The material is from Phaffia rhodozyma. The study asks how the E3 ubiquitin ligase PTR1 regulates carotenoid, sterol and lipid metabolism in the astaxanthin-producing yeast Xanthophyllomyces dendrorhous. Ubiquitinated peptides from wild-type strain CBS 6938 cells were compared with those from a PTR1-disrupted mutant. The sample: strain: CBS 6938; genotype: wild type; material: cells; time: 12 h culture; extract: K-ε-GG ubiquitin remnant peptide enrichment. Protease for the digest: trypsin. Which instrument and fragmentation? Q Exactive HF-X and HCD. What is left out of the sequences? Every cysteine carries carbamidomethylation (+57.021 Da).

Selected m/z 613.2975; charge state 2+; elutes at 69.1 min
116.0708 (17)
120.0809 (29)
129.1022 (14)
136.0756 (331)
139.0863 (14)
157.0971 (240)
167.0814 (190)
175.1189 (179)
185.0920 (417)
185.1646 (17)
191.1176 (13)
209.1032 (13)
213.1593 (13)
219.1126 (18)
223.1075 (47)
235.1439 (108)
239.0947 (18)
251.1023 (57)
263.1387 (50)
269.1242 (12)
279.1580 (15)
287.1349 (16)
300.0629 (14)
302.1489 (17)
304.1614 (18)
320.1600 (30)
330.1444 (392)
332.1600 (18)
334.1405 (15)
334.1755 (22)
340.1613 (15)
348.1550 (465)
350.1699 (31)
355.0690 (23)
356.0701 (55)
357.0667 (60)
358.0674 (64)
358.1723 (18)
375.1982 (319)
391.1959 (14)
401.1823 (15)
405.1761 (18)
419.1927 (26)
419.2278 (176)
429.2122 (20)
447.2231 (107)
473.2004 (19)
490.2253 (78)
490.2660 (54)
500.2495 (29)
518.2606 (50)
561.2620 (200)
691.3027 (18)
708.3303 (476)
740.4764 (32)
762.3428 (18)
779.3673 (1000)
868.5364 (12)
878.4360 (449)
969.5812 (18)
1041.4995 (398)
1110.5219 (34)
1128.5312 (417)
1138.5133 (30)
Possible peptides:
1. PSYVAFADAER, secure, 99%
Modified residues: none
Chemical formula: C55H80N14O18
Monoisotopic mass: 1224.5775 Da
Error: +2.4 ppm
Intensity explained: 93%
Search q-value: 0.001
Protein: non-chaperonin molecular chaperone ATPase (A0A0F7ST05)
Protein positions: 43-53
Organism: Phaffia rhodozyma
Residues the ladder does not order: none
Ion assignments:
175.1189 y1
304.1614 y2
375.1982 y3
490.2253 y4
561.2620 y5
708.3303 y6
779.3673 y7
878.4360 y8
1041.4995 y9
1128.5312 y10
185.0920 b2
348.1550 b3
447.2231 b4
518.2606 b5
287.1349 y2-NH3
358.1723 y3-NH3
473.2004 y4-NH3
691.3027 y6-NH3
762.3428 y7-NH3
1110.5219 y10-H2O
167.0814 b2-H2O
330.1444 b3-H2O
429.2122 b4-H2O
500.2495 b5-H2O
157.0971 a2
320.1600 a3
419.2278 a4
490.2660 a5
191.1176 int. AF-CO
219.1126 int. AF
223.1075 int. SY-CO
235.1439 int. YV-CO
251.1023 int. SY
263.1387 int. YV
332.1600 int. SYV-H2O
334.1405 int. FAD
334.1755 int. YVA
350.1699 int. SYV
405.1761 int. AFAD
120.0809 imm. F
136.0756 imm. Y